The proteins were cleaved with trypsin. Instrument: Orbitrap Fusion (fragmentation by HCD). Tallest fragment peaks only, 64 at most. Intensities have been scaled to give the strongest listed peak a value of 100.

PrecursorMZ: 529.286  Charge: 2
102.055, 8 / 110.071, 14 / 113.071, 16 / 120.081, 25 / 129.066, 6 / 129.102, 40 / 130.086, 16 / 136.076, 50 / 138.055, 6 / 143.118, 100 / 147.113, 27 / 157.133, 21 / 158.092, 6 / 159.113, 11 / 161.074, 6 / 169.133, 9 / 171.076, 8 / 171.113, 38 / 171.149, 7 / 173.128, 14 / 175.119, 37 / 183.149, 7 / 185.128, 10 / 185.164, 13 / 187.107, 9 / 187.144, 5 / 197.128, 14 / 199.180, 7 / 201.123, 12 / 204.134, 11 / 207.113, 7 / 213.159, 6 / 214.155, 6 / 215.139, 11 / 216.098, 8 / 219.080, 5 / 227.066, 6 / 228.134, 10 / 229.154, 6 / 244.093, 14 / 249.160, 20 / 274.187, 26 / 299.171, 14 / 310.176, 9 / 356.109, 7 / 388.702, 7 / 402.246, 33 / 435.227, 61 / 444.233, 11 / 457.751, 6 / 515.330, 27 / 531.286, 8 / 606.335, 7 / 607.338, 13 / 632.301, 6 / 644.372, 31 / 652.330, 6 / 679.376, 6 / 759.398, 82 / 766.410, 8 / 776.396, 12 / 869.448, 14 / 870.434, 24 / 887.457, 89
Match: AVQDELQVR [near certain, 99%]
Modified residues: none | Share of listed intensity explained: 55% | Cleavages seen: 7 of 8 | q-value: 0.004 | Residues whose order the peaks leave open: A1-V2
Assignments: {"y1": 175.119, "y2": 274.187, "y3": 402.246, "y4": 515.330, "y5": 644.372, "y6": 759.398, "y7": 887.457, "y7^2": 444.233, "b2": 171.113, "b3": 299.171, "y1-17": 158.092, "y7-18": 869.448, "y7-17": 870.434, "y7-18^2": 435.227, "a2": 143.118, "QD-28 internal": 216.098, "VQ internal": 228.134, "QD internal": 244.093, "imm(E)": 102.055}